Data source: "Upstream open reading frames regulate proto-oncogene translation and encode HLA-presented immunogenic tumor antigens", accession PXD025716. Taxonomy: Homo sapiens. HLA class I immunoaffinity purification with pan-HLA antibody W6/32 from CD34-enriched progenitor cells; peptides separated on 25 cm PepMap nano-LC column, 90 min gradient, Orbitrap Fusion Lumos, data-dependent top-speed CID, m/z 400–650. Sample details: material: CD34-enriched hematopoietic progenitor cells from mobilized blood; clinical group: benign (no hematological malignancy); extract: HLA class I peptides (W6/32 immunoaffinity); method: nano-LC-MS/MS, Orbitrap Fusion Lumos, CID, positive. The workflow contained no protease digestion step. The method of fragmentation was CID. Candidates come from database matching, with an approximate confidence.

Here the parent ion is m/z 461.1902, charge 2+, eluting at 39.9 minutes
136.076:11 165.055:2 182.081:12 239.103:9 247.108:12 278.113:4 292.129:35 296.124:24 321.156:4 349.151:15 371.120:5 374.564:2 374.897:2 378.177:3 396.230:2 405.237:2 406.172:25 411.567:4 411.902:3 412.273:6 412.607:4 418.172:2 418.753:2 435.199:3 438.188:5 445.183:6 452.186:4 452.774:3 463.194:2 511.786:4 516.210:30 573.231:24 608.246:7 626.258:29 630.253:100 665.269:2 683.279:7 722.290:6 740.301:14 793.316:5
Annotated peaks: 136.08 = imm Y | 182.08 = y1+ | 239.10 = y2+ | 278.11 = y3-H2O+ | 292.13 = b3+ | 296.12 = y3+ | 321.16 = a4+ | 349.15 = b4+ | 378.18 = a5+ | 406.17 = b5+ | 435.20 = a6+ | 445.18 = b6-H2O+ | 452.19 = parent-H2O++ | 463.19 = b6+ | 516.21 = y5+ | 573.23 = y6+ | 608.25 = b7-H2O+ | 626.26 = b7+ | 630.25 = y7+ | 665.27 = b8-H2O+ | 683.28 = b8+ | 722.29 = b9-H2O+ | 740.30 = b9+ | 793.32 = y8+
Assignment: GAYGGGYGGY
Estimated confidence: 55%
Alternative assignments: QGYGGYGGY, 45%